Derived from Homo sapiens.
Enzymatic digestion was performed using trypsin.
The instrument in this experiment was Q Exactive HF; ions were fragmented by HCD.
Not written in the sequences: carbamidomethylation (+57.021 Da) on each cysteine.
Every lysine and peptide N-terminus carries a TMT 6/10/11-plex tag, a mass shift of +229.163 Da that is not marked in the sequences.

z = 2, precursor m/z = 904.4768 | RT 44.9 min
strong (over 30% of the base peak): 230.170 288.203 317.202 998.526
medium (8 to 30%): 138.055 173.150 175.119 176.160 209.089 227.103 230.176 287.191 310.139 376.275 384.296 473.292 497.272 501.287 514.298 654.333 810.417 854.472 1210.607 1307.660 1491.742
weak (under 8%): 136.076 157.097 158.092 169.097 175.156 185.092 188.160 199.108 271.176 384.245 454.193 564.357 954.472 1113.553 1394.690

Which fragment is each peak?
y1 +R = 175.119, y2 +I = 288.203, y4 +PE = 514.298, y8 = 854.472, y10 +GS = 998.526, y11 +D = 1113.553, y12 +P = 1210.607, y13 +P = 1307.660, y13++ = 654.333, y14 +S = 1394.690, y15 +P = 1491.742, b1 +S = 317.202, b3 +PS = 501.287, b6 +PPD = 810.417, b8 +GS = 954.472, y1-NH3 = 158.092, y2-NH3 = 271.176, y4-NH3 = 497.272, a3 = 473.292, int(PS-CO) = 157.097, int(PA) = 169.097, int(PS) = 185.092, int(TP) = 199.108, int(PE) = 227.103, int(PPD) = 310.139, int(PPDGS) = 454.193, tag ion = 230.170

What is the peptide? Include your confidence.
SPSPPDGSPAATPEIR, 99%

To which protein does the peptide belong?
Myc box-dependent-interacting protein 1 (BIN1, O00499), residues 296 to 311.